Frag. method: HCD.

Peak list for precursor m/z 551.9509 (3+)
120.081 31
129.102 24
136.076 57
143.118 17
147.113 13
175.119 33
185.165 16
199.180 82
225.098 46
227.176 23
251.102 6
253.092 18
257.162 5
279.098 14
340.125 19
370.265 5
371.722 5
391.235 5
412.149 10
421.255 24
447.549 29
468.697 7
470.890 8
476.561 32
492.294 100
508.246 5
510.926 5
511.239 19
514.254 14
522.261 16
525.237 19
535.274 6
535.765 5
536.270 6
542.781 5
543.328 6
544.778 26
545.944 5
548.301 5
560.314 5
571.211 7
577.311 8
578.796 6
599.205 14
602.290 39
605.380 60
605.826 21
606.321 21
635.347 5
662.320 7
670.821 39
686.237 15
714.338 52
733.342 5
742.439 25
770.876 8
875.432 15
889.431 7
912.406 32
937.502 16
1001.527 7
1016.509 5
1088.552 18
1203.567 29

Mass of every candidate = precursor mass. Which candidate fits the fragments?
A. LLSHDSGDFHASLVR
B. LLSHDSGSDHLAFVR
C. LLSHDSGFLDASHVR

LLSHDSGSDHLAFVR, choice B.

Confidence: 99%
Peak annotations:
y1	175.119
y3	421.255
y4	492.294
y5	605.380
y6	742.439
y6++	371.722
y9	1001.527
y10	1088.552
y10++	544.778
y11	1203.567
y11++	602.290
y12++	670.821
y12+++	447.549
y13++	714.338
y13+++	476.561
y14++	770.876
y14+++	514.254
b2	227.176
b9	912.406
b10++	525.237
y2-NH3	257.162
y10-NH3++	536.270
a2	199.180
p-H2O+++	545.944
int. SH	225.098
int. HD	253.092
int. SHD	340.125
imm F	120.081